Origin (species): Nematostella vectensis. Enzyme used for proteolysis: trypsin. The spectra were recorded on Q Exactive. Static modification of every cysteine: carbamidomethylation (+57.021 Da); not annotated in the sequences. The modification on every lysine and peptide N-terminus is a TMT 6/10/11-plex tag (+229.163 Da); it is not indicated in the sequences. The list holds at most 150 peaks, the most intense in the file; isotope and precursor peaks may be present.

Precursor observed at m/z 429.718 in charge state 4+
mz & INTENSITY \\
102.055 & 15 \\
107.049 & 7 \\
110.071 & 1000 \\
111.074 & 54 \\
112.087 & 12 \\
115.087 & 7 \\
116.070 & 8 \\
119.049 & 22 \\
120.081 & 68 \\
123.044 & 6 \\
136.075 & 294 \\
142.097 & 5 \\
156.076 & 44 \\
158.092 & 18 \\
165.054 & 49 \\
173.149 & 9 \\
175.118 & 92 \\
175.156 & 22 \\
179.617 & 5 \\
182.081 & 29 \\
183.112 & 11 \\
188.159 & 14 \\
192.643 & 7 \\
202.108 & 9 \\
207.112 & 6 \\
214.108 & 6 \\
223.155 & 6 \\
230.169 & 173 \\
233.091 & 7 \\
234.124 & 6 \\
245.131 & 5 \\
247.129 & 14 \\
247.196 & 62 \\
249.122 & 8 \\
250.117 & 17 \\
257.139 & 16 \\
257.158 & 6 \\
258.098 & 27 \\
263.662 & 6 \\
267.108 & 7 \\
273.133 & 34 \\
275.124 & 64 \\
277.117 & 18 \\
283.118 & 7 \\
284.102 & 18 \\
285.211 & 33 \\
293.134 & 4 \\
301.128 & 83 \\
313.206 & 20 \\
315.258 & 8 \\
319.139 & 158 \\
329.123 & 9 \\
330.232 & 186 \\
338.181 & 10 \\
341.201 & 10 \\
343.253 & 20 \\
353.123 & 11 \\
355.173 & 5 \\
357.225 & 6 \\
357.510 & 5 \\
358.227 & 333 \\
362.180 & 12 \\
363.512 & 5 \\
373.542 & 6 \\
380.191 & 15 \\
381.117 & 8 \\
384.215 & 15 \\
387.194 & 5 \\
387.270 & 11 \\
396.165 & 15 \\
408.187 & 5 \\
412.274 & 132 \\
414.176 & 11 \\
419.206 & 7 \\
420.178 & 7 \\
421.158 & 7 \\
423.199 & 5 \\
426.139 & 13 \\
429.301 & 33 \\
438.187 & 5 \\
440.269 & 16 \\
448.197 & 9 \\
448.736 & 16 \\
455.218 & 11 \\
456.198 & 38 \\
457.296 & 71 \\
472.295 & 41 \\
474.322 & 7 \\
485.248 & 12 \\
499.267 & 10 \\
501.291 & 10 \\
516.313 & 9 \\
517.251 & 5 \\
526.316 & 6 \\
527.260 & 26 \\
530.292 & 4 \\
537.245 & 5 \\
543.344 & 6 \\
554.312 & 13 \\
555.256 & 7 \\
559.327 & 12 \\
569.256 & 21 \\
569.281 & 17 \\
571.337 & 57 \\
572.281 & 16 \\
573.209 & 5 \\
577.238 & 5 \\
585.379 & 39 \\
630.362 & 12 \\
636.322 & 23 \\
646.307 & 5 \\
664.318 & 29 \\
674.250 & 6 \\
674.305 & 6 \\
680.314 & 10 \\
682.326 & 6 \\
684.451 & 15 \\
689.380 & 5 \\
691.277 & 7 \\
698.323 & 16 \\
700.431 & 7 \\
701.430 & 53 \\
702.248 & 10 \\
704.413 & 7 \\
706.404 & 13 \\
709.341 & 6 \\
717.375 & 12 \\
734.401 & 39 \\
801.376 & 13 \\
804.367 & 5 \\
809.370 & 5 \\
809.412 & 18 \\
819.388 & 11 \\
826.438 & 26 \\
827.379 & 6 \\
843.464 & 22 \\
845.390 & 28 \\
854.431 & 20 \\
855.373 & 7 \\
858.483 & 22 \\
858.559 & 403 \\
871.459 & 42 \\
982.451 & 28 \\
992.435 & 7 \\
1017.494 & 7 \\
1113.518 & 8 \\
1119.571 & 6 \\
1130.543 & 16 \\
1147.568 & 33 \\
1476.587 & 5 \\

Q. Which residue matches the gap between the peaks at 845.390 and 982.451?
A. The match is histidine (H): gap 137.061, residue mass 137.059.

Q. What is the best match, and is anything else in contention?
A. {"QVNYHFEIHHY": "99%"}

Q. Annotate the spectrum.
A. 110.071 imm(H), 358.227 b1, 136.075 imm(Y), 330.232 a1, 230.169 cleaved tag, 319.139 y2, 301.128 y2-H2O, 457.296 b2, 120.081 imm(F), 275.124 int. HH, 571.337 b3, 111.074 imm(H)+i, 871.459 b5, 734.401 b4, 456.198 y3, 1147.568 b7, 182.081 y1, 982.451 y7, 845.390 y6, 527.260 int. HFEI, 843.464 a5, 854.431 b5-NH3, 277.117 int. FE, 569.281 y4, 440.269 b2-NH3, 1130.543 b7-NH3, 698.323 y5, 380.191 int. EIH, 102.055 imm(E), 396.165 int. HFE-H2O, 247.129 int. HH-CO, 554.312 b3-NH3, 706.404 a4, 362.180 int. EIH-H2O, 717.375 b4-NH3, 414.176 int. HFE, 680.314 y5-H2O, 448.197 int. YHF, 249.122 int. FE-CO, 827.379 y6-H2O, 1119.571 a7, 543.344 a3, 577.238 int. YHFE, 438.187 y3-H2O, 423.199 y6^2, 517.251 int. EIHH

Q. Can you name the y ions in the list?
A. y1, y2, y3, y4, y5, y6 and y7.

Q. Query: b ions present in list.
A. b1, b2, b3, b4, b5 and b7.